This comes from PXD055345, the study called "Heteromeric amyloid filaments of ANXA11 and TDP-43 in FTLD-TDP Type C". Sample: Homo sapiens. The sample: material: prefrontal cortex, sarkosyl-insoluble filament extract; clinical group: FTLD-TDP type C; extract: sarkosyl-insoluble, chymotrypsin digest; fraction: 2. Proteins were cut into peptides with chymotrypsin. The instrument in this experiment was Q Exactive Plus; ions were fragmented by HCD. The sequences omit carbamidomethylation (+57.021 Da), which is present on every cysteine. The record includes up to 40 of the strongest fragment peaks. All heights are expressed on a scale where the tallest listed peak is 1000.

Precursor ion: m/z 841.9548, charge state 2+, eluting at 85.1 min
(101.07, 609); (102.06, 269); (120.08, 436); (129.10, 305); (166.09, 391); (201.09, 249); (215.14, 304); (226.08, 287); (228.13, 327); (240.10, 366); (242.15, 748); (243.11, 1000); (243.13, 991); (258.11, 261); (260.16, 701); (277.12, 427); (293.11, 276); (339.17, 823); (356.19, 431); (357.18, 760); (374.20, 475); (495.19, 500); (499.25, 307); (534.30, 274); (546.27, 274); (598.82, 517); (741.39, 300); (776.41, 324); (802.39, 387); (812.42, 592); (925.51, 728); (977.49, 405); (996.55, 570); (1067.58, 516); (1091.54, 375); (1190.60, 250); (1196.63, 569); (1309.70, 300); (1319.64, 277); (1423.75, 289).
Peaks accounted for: y(2) +QL 260.16; y(3) +N 374.20; b(2) +LE 243.13; b(4) +QQ 499.25; b(6) +NK 741.39; b(7) +A 812.42; b(8) +L 925.51; b(9) +A 996.55; b(10) +A 1067.58; b(10)++ 534.30; b(11) +E 1196.63; b(11)++ 598.82; b(12) +L 1309.70; b(13) +N 1423.75; b(14)++ +Q 776.41; y(2)-H2O 242.15; y(3)-H2O 356.19; y(3)-NH3 357.18; a(2) 215.14; internal AE 201.09; internal LN 228.13; internal EQ-H2O 240.10; internal QN 243.11; internal EQ 258.11; imm(Q) 101.07; imm(E) 102.06
Matches:
1. LEQQNKALAAELNQL (near certain, 99%)
Mods: none
Molecular formula: C72H123N21O25
Intensity explained: 70%
Backbone bonds with an ion: 11 of 14
Taxon: Homo sapiens
Precursor neutral mass: 1681.895 Da